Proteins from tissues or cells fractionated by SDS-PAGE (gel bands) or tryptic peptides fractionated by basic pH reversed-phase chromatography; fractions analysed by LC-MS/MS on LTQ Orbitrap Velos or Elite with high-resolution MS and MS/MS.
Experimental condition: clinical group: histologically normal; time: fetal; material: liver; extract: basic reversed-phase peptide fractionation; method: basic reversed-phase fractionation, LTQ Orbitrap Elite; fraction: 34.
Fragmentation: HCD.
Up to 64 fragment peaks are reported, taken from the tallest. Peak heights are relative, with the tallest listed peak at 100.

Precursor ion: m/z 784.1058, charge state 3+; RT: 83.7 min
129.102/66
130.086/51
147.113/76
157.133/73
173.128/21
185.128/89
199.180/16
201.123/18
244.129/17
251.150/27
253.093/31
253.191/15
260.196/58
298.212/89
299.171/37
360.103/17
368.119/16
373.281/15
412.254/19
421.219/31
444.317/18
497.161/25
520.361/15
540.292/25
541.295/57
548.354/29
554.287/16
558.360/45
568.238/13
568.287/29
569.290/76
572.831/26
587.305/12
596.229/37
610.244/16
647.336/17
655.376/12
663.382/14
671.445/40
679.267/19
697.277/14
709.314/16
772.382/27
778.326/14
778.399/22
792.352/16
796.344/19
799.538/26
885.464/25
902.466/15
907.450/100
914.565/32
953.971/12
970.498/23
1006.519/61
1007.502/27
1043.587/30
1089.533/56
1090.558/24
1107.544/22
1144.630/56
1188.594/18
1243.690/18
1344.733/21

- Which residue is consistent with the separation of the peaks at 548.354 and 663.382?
  Observed difference: 115.028. Matching residue: aspartate (D). Residue mass: 115.027.

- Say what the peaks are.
  147.113 = y1+; 260.196 = y2+; 373.281 = y3+; 444.317 = y4+; 558.360 = y5+; 671.445 = y6+; 799.538 = y7+; 914.565 = y8+; 572.831 = y10++; 970.498 = y17++; 185.128 = b2+; 298.212 = b3+; 548.354 = b5+; 663.382 = b6+; 907.450 = b8+; 1006.519 = b9+; 554.287 = b10++; 129.102 = y1-H2O+; 130.086 = y1-NH3+; 157.133 = a2+; 520.361 = a5+; 173.128 = internal VT-CO; 201.123 = internal VT; 244.129 = internal DK; 251.150 = internal LH; 253.093 = internal HD; 299.171 = internal INA; 360.103 = internal DDE; 368.119 = internal HDD; 412.254 = internal INAL; 497.161 = internal HDDE

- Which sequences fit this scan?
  {"ALILHDDEVTVTEDKINALIK": "very strong, 99%"}

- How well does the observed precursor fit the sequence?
  The calculated m/z equals 784.1003; accordingly, the error equals +7.0 ppm.